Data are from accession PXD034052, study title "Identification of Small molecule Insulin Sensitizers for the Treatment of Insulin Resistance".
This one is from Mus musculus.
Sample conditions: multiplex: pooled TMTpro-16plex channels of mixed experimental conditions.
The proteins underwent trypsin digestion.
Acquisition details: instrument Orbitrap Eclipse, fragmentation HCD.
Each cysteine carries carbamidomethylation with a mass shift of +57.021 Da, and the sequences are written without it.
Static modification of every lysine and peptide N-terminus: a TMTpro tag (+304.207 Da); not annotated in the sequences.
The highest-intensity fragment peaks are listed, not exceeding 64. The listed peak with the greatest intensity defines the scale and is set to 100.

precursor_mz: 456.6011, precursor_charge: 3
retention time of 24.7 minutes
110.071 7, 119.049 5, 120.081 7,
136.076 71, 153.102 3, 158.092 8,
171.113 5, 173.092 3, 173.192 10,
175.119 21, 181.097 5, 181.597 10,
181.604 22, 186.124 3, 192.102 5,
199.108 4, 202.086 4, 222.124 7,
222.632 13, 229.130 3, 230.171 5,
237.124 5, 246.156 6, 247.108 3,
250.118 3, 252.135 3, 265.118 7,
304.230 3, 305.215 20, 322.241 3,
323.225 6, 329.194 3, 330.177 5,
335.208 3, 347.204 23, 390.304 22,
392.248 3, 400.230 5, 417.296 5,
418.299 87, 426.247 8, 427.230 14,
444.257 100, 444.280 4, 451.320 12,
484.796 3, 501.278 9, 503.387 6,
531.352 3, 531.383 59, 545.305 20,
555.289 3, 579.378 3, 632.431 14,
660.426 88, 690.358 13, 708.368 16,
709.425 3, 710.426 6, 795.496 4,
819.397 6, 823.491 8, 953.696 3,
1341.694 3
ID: LLEYTPTAR
Posterior probability: 99%
Other contenders: nothing close
Modifications: only the fixed ones | Formula: C56[13C]7H103N13[15N]2O18 | Calculated mass: 1366.7781 Da | Precursor mass error: +2.5 ppm | Explained intensity: 80% | Cleavages seen: 8 of 8 | Protein: Glycogen synthase kinase-3 beta (Gsk3b, Q9WV60) | Protein's organism: Mus musculus | Precursor neutral mass: 1366.781 Da
Matched peaks: 175.119 [y(1)], 246.156 [y(2)], 347.204 [y(3)], 444.257 [y(4)], 222.632 [y(4)^2+], 545.305 [y(5)], 708.368 [y(6)], 418.299 [b(1)], 531.383 [b(2)], 660.426 [b(3)], 823.491 [b(4)], 158.092 [y(1)-NH3], 229.130 [y(2)-NH3], 329.194 [y(3)-H2O], 330.177 [y(3)-NH3], 426.247 [y(4)-H2O], 427.230 [y(4)-NH3], 690.358 [y(6)-H2O], 819.397 [y(7)-H2O], 390.304 [a(1)], 503.387 [a(2)], 632.431 [a(3)], 795.496 [a(4)], 171.113 [internal-TP-CO], 173.092 [internal-TA], 181.097 [internal-TP-H2O], 199.108 [internal-TP], 237.124 [internal-YT-CO], 247.108 [internal-YT-H2O], 265.118 [internal-YT], 136.076 [Y immonium], 305.215 [tag ion]